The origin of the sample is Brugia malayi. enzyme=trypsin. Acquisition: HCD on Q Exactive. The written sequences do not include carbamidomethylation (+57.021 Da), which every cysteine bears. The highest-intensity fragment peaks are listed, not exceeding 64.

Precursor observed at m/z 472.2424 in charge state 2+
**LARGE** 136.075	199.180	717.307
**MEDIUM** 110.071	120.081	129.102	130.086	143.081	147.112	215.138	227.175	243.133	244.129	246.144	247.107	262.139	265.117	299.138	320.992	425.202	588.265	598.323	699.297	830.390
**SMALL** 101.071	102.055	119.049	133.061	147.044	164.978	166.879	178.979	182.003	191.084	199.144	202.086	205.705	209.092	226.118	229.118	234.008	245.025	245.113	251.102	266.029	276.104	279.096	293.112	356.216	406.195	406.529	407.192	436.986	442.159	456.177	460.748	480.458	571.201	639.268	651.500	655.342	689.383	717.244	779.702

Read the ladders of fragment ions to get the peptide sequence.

The uncharged mass of the precursor at m/z 472.2424 (2+) is 942.470 Da.

y-ion ladder, read starting at the C-terminus, from H2O plus a proton (19.018):
y1 147.112: +128.094 = K
y2 262.139: +115.027 = D
y3 425.202: +163.063 = Y
y4 588.265: +163.063 = Y
y5 717.307: +129.042 = E
y6 830.390: +113.083 = L/I
MH+ exceeds the last y ion by 113.09, corresponding to L/I

b series (read from the N-terminus; start 1.007, a proton):
b2 227.175: +226.168 = tentatively L/I + L/I
b3 356.216: +129.041 = E

The match is the peptide ILEYYDK. Its calculated mass is 942.470 Da. Caveat: nothing in these steps tells L from I.

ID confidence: very strong
Peaks accounted for: y1 at 147.112, y2 at 262.139, y3 at 425.202, y4 at 588.265, y5 at 717.307, y6 at 830.390, b2 at 227.175, b3 at 356.216, y1-18 at 129.102, y1-17 at 130.086, y2-18 at 244.129, y2-17 at 245.113, y3-18 at 407.192, y5-18 at 699.297, a2 at 199.180, int(LE-28) at 215.138, int(LE) at 243.133, int(YD-28) at 251.102, int(EY-28) at 265.117, int(YD) at 279.096, int(EY) at 293.112, int(LEY) at 406.195, int(YYD) at 442.159, int(EYY) at 456.177, int(EYYD) at 571.201, immonium E at 102.055, immonium Y at 136.075